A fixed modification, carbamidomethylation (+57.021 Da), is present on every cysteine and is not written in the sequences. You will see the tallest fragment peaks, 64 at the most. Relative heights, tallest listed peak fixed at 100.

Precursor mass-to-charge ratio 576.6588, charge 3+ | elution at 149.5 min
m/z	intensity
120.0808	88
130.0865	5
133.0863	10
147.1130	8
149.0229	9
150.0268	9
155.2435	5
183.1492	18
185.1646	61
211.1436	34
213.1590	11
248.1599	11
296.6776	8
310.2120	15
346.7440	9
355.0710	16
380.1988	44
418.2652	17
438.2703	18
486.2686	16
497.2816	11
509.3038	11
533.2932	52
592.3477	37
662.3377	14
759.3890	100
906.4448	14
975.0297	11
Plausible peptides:
#1 LVPLVQATFPEN(+0.98)AVTK (confidence 99%)
Mods: deamidation on N12
Elemental formula: C80H130N18O24
Theoretical neutral mass: 1726.9505 Da
Mass error: +2.3 ppm
Backbone bonds with an ion: 9 of 15
Stretches of unproven order: L1-V2, L4-T8, A13-V14
Interpreted peaks:
y1	147.11
y2	248.16
y4	418.27
y5	533.29
y6	662.34
y7	759.39
y7 2+	380.20
y8	906.44
b2	213.16
b3	310.21
y1-NH3	130.09
a2	185.16
internal-PL-CO	183.15
internal-PL	211.14
internal-PLVQ	438.27
internal-PLVQA	509.30
F immonium	120.08

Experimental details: Sample from Homo sapiens. Sample conditions: material: omental adipose tissue; method: label-free, Q Exactive. Protein cleavage by trypsin. Fragmented by HCD.